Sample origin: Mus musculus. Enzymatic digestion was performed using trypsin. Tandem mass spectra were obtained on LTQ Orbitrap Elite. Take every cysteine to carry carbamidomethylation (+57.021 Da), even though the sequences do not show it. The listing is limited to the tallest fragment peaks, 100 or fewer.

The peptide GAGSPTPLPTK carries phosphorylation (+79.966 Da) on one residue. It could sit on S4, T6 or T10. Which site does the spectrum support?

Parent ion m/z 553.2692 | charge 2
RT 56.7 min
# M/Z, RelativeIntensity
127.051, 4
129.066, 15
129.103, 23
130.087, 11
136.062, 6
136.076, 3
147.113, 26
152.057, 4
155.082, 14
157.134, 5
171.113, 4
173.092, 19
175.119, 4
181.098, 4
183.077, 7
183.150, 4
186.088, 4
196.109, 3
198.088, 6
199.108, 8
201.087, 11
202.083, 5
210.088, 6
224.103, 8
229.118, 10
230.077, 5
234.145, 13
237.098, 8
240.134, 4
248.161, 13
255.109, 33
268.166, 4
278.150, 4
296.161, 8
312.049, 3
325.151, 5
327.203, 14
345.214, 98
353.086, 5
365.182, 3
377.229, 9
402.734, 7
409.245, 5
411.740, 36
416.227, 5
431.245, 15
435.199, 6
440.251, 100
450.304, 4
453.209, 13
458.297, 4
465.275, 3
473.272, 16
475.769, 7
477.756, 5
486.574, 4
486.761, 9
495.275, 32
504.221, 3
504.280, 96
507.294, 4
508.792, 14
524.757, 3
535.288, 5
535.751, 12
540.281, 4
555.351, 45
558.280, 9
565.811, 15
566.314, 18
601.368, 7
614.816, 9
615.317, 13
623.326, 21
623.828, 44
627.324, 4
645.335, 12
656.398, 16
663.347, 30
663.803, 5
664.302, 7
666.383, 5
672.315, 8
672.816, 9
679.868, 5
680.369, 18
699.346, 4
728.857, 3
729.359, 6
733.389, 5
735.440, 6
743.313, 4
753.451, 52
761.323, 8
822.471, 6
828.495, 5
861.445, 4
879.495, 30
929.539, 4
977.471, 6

So it is S4: GAGS[Phospho]PTPLPTK. S4, not T6, is consistent with y7 2+ at 377.229, y6 at 656.398 and y7 at 753.451. What is seen for y3 at 345.214, y5 at 555.351 and y7 at 753.451 fits S4 and does not fit T10.

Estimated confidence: 99%
Peak labels: b2 (129.07), y1-H2O (129.10), y1-NH3 (130.09), y1 (147.11), internal PT-CO (171.11), internal PT-H2O (181.10), b3 (186.09), internal PT (199.11), y2 (248.16), b4-H3PO4 (255.11), internal PTP-H2O (278.15), internal PTP (296.16), y3-H2O (327.20), y3 (345.21), b4 (353.09), y7 2+ (377.23), internal PTPL (409.25), y8-H3PO4 2+ (411.74), y9-H3PO4 2+ (440.25), b6-H3PO4 (453.21), y4 (458.30), y10-H3PO4 2+ (475.77), precursor-H3PO4 2+ (504.28), y10 2+ (524.76), y5 (555.35), y6 (656.40), b8-H3PO4 (663.35), y7-H2O (735.44), b8-H2O (743.31), y7 (753.45), b8 (761.32), y8-H3PO4 (822.47), b10-H3PO4 (861.45), y9-H3PO4 (879.50), y9 (977.47)